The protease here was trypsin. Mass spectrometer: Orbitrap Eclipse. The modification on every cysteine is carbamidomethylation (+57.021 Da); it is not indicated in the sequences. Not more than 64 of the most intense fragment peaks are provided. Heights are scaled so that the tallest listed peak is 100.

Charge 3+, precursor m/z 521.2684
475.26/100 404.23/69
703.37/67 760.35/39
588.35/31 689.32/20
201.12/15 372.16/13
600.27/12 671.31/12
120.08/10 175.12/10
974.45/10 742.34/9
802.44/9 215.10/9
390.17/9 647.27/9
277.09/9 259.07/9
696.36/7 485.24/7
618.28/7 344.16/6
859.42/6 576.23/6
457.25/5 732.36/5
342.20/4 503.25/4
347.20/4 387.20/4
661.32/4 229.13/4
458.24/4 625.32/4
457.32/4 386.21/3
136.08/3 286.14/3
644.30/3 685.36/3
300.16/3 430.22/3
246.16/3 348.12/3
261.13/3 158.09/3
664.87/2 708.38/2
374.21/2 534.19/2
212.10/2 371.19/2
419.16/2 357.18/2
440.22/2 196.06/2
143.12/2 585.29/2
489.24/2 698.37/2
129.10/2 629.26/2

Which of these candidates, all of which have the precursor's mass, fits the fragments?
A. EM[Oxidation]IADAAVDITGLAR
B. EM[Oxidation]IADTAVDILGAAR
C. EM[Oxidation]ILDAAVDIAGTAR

It is C, EM[Oxidation]ILDAAVDIAGTAR. Matching the b and y ions to the spectrum gives 6 for A, 6 for B and 16 for C.

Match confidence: 0.99
Assignments:
- y1, 175.12
- y2, 246.16
- y3, 347.20
- y4, 404.23
- y5, 475.26
- y6, 588.35
- y7, 703.37
- y8, 802.44
- b2, 277.09
- b3, 390.17
- b4, 503.25
- b5, 618.28
- b6, 689.32
- b7, 760.35
- b8, 859.42
- b9, 974.45
- y1-NH3, 158.09
- y2-NH3, 229.13
- y4-H2O, 386.21
- y4-NH3, 387.20
- y5-H2O, 457.25
- y5-NH3, 458.24
- y7-H2O, 685.36
- b2-H2O, 259.07
- b3-H2O, 372.16
- b4-H2O, 485.24
- b5-H2O, 600.27
- b6-CH4SO, 625.32
- b6-H2O, 671.31
- b7-CH4SO, 696.36
- b7-H2O, 742.34
- a6, 661.32
- a7, 732.36
- int VD, 215.10
- int M[Oxidation]I, 261.13
- int AVD, 286.14
- int LDA, 300.16
- int ILD, 342.20
- int DAAV, 357.18
- int LDAA, 371.19
- int M[Oxidation]IL, 374.21
- int M[Oxidation]ILD, 489.24